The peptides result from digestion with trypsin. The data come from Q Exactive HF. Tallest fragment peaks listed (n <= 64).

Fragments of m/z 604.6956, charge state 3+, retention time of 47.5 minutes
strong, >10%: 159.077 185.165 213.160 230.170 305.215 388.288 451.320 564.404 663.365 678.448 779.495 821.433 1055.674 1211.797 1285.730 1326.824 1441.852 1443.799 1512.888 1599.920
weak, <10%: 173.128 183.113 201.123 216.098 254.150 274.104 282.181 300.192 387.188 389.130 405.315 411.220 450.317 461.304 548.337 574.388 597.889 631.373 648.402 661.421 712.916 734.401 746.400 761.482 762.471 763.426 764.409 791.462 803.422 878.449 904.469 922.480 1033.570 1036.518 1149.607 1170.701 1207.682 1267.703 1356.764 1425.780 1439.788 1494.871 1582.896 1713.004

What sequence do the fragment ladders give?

For the precursor at m/z 604.6956 in charge state 3+, the neutral mass is 1811.065 Da.

The y ladder begins at 19.018 (water plus a proton) and is read from the C-terminus:
y1 451.320: +432.302 = K(+304.21)
y2 564.404: +113.084 = L/I
y3 678.448: +114.044 = N
y4 779.495: +101.047 = T
y5 1211.797: +432.302 = K(+304.21)
y6 1326.824: +115.027 = D
y7 1441.852: +115.028 = D
y8 1512.888: +71.036 = A
y9 1599.920: +87.032 = S
y10 1713.004: +113.084 = L/I
From the final y ion to the whole peptide (MH+): 99.07 = V

From the N-terminus, the b series, with one proton (1.007) as its origin:
b2 213.160: +212.153 = maybe L/I + V; order not shown
b3 300.192: +87.032 = S

matched_peptide = VLSADDK[TMTpro]TNIK[TMTpro]; calculated_mass = 1811.065 Da. The mass differences alone cannot distinguish L from I.

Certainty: almost certain
Peak annotations: 159.077 int(SA) | 173.128 int(LS-CO) | 183.113 int(LS-H2O) | 185.165 a2 | 201.123 int(LS) | 213.160 b2 | 216.098 int(TN) | 274.104 int(SAD) | 282.181 b3-H2O | 300.192 b3 | 305.215 intact tag | 387.188 int(LSAD) | 389.130 int(SADD) | 451.320 y1 | 548.337 int(DK[TMTpro]) | 564.404 y2 | 597.889 y5-NH3^2 | 648.402 int(K[TMTpro]TN) | 661.421 y3-NH3 | 663.365 int(DDK[TMTpro]) | 678.448 y3 | 712.916 y7-NH3^2 | 734.401 int(ADDK[TMTpro]) | 761.482 y4-H2O | 762.471 y4-NH3 | 763.426 int(DK[TMTpro]TN) | 764.409 int(DDK[TMTpro]T) | 779.495 y4 | 791.462 y9-H2O^2 | 1211.797 y5 | 1326.824 y6 | 1441.852 y7 | 1494.871 y8-H2O | 1512.888 y8 | 1582.896 y9-NH3 | 1599.920 y9 | 1713.004 y10